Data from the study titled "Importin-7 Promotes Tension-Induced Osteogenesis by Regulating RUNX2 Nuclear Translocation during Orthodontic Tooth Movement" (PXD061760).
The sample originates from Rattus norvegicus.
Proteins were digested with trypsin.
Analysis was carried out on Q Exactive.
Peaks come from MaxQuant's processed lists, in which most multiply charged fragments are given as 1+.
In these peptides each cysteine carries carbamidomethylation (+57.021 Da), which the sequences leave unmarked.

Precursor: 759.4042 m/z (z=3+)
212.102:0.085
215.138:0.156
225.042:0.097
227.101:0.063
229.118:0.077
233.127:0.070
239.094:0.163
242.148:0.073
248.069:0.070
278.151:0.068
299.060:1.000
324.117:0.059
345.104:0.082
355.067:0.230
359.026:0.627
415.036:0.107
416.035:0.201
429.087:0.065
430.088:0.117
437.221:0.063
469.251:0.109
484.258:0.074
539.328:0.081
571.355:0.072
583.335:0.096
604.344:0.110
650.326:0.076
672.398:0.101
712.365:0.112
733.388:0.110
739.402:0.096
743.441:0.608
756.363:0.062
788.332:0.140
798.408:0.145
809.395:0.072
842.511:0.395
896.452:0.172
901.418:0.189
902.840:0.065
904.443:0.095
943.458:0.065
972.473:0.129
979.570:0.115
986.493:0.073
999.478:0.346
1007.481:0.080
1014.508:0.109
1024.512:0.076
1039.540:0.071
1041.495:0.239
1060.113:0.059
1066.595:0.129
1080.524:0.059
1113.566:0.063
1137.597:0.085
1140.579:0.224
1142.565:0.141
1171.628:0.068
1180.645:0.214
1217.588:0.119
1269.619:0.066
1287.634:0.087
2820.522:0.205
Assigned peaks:
  278.151 y4++
  583.335 b6
  901.418 y7
  1014.508 y8
  1066.595 b11
  1113.566 y9
Sequence: IGMAIPAMAIPPVIMNTLEKK with a potassium ion in place of a proton (+37.956 Da); the site is not settled [toss-up, 40%]; alternatively anything else [toss-up, 60%]
Precursor neutral mass: 2275.191 Da